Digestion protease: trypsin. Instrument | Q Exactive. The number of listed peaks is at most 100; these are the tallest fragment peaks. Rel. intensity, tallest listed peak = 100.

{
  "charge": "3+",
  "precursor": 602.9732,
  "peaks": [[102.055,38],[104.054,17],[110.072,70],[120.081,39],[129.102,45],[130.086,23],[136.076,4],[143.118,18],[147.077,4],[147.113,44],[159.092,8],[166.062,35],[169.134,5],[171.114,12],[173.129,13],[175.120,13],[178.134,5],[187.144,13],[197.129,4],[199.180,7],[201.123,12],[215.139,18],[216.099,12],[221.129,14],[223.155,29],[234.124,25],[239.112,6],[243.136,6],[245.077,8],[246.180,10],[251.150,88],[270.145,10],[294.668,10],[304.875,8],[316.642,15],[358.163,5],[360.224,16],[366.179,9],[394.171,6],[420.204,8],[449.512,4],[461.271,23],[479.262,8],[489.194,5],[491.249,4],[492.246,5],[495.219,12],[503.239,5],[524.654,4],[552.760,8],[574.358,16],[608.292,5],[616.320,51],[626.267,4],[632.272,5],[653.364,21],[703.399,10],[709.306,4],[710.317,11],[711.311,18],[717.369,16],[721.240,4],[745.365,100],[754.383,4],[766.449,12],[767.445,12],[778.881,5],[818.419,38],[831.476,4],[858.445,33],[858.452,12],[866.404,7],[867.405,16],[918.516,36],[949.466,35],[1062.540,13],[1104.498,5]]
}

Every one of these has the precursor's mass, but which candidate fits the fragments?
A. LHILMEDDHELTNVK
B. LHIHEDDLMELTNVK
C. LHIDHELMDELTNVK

Option C, LHIDHELMDELTNVK.

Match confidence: almost certain, 99%
Peak annotations:
147.11,y1
246.18,y2
360.22,y3
461.27,y4
574.36,y5
703.40,y6
818.42,y7
949.47,y8
1062.54,y9
778.88,y13 2+
251.15,b2
479.26,b4
616.32,b5
745.37,b6
858.45,b7
552.76,b9 2+
129.10,y1-H2O
130.09,y1-NH3
223.16,a2
717.37,a6
187.14,internal LT-CO
197.13,internal LT-H2O
215.14,internal LT
216.10,internal TN
243.14,internal EL
245.08,internal DE
358.16,internal DEL
366.18,internal HID
495.22,internal IDHE
503.24,internal HIDH
102.06,imm E
104.05,imm M
110.07,imm H